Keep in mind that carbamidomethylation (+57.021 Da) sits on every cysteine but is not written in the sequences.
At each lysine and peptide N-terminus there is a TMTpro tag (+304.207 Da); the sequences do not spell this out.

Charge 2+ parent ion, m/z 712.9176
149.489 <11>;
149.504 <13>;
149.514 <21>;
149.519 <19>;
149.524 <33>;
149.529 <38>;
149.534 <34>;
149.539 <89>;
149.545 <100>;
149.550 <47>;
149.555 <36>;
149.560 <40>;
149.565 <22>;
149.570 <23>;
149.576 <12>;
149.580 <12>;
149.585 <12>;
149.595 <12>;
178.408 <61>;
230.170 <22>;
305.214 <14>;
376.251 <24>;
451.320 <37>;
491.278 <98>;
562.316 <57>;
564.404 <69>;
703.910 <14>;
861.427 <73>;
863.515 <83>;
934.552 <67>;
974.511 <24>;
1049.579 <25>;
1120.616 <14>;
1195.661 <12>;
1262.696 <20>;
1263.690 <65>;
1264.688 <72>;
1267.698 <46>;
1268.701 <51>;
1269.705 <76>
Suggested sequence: ADAPSDLK
Match confidence: 99%
Share of listed intensity explained: 37%; Bond coverage: 5 of 7; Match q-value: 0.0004; Source protein: [F-actin]-monooxygenase MICAL3 (MICAL3, Q7RTP6); Organism: Homo sapiens; Residues whose order the peaks leave open: P4-D6
Interpreted peaks: 451.32 -> y1+, 564.40 -> y2+, 863.52 -> y5+, 934.55 -> y6+, 1049.58 -> y7+, 376.25 -> b1+, 491.28 -> b2+, 562.32 -> b3+, 861.43 -> b6+, 974.51 -> b7+, 703.91 -> precursor-H2O++, 305.21 -> cleaved tag

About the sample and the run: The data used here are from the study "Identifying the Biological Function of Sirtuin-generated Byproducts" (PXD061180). Species sampled: Homo sapiens. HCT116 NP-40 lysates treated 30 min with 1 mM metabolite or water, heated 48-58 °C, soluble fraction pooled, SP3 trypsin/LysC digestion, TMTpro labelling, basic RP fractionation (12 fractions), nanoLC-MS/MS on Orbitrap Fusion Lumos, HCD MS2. The sample: strain: HCT116; material: cell lysate; extract: soluble fraction after 48-58 °C heat gradient; multiplexed treatments: water control, O-acetyl-ADP-ribose, ADP-ribose, nicotinamide, NAD, AMP (1 mM each). Proteins were proteolysed with trypsin. These are HCD spectra acquired on Orbitrap Fusion Lumos.